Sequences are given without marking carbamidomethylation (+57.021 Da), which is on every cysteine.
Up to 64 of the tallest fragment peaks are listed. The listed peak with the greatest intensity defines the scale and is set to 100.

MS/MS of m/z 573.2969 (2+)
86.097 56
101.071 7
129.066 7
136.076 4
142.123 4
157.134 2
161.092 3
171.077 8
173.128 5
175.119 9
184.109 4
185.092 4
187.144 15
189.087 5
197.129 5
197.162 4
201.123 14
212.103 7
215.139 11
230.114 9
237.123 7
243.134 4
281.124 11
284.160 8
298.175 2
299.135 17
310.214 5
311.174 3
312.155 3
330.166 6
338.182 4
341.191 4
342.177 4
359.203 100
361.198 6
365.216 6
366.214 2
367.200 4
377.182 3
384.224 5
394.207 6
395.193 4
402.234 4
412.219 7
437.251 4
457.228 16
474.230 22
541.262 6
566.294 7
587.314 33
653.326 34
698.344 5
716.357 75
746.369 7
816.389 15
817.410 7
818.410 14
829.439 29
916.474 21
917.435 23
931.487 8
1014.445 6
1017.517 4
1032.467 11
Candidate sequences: {"GATSLEIDPSR": "90%"}
Modifications: none; Calculated mass: 1144.5724 Da; Mass error: +6.0 ppm; Explained intensity: 63%; Protein: Uncharacterized protein (SMACR_01567, A0A8S9A1I9); Protein positions: 183-193; Precursor neutral mass: 1144.579 Da
Identified fragments: imm(L/I) = 86.097; a2 = 101.071; b2 = 129.066; int. TS-CO = 161.092; int. TS-H2O = 171.077; int. SL-CO = 173.128; y1 = 175.119; int. PS = 185.092; int. TS = 189.087; int. SL = 201.123; b3-H2O = 212.103; int. LE-CO = 215.139; b3 = 230.114; int. LE = 243.134; b4-H2O = 299.135; y3-H2O = 341.191; y3-NH3 = 342.177; y3 = 359.203; b5-H2O = 412.219; y4 = 474.230; b6-H2O = 541.262; y5 = 587.314; y6-H2O = 698.344; y6 = 716.357; y7 = 829.439; y8 = 916.474; y9 = 1017.517
Probably mixed in: LDTYSEVYR (2+), giving b3 = 330.166; y2 = 338.182; y3 = 437.251; y4 = 566.294; y5 = 653.326; y6 = 816.389; y7 = 917.435; y8 = 1032.467

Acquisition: The specimen is from Sordaria macrospora. Experimental condition: strain: R19027 (wild type); genotype: wild type; genome: PRJNA391581; material: mycelium; time: 7 days; medium: BMM liquid medium; method: trypsin digestion, pH 8. The peptides come from proteins digested with trypsin.